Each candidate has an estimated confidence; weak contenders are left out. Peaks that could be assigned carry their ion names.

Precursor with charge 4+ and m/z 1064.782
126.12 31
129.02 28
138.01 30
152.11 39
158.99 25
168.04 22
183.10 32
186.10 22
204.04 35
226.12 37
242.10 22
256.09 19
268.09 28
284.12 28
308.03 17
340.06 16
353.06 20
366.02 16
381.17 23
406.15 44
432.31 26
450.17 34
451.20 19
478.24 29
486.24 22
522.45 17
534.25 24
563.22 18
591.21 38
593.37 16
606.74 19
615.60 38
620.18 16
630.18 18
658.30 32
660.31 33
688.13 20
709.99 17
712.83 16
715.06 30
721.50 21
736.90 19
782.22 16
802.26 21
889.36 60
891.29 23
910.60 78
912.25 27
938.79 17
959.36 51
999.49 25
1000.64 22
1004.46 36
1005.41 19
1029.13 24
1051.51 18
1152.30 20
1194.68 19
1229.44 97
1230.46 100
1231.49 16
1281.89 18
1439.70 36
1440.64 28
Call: no confident match

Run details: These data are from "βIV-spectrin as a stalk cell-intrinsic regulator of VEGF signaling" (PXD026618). Source species: Mus musculus. The sample: material: endothelial cells; extract: phosphopeptide enrichment, Fe-NTA. Instrument for these spectra: Orbitrap Fusion Lumos. Expect fragment mass errors of up to 0.5 m/z.